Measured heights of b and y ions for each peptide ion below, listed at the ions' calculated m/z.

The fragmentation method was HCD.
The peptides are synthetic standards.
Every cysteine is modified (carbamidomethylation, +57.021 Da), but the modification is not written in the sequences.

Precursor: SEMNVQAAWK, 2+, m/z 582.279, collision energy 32
147.113  470 = y(1)
217.082  1000 = b(2)
333.192  370 = y(2)
348.122  40 = b(3)
404.229  230 = y(3)
462.165  60 = b(4)
474.242  60 = y(8)²⁺
475.266  390 = y(4)
561.234  50 = b(5)
603.325  440 = y(5)
702.393  390 = y(6)
816.436  630 = y(7)
947.477  600 = y(8)

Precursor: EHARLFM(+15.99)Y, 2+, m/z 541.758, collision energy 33
182.081  753 = y(1)
247.627  59 = b(4)²⁺
267.109  776 = b(2)
304.169  71 = b(5)²⁺
329.117  306 = y(2)
338.146  94 = b(3)
377.703  259 = b(6)²⁺
451.221  294 = b(7)²⁺
477.237  600 = y(7)²⁺
494.247  247 = b(4)
607.331  165 = b(5)
745.370  200 = y(5)
754.399  471 = b(6)
816.407  1000 = y(6)
901.435  212 = b(7)

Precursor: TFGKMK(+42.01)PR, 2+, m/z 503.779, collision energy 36
175.119  140 = y(1)
249.123  110 = b(2)
272.172  150 = y(2)
306.145  10 = b(3)
351.210  80 = y(5)²⁺
379.721  180 = y(6)²⁺
442.277  190 = y(3)
453.255  180 = y(7)²⁺
573.318  750 = y(4)
701.413  160 = y(5)
735.386  20 = b(6)
758.434  1000 = y(6)
905.503  70 = y(7)